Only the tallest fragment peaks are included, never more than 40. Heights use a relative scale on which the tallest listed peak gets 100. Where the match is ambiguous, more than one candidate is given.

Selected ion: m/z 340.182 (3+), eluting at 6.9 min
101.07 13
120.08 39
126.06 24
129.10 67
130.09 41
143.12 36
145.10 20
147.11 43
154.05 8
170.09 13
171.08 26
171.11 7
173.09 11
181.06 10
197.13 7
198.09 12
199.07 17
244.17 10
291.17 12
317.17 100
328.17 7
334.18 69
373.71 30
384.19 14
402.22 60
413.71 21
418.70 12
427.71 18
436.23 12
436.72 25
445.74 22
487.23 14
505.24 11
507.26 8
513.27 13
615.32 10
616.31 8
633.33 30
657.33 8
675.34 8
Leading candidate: QSGLGREGSK
Probability: 99%
Other possibilities: none found
Modified residues: none; Elemental formula: C40H71N15O16; Monoisotopic mass: 1017.5203 Da; Explained intensity: 68%; Protein: Succinate-semialdehyde dehydrogenase, mitochondrial (ALDH5A1, P51649); Residues: 509-518; Taxon: Homo sapiens; Stretches of unproven order: G5-E7, G8-S9
Matched peaks: a1 101.07; y1-H2O 129.10; y1-NH3 130.09; internal GL-CO 143.12; y1 147.11; internal GL 171.11; b2-H2O 198.09; b2-NH3 199.07; y3 291.17; y6^2 317.17; precursor-H2O^3 334.18; y7^2 373.71; b8-H2O^2 384.19; y8^2 402.22; b9-H2O^2 427.71; b9^2 436.72; y9^2 445.74; y6-H2O 615.32; y6 633.33

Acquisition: Biological source: Homo sapiens. Sample conditions: material: colorectal tissue, microdissected cells (FFPE); clinical group: cancer. The protein sample was treated with trypsin for digestion. Acquired with HCD fragmentation.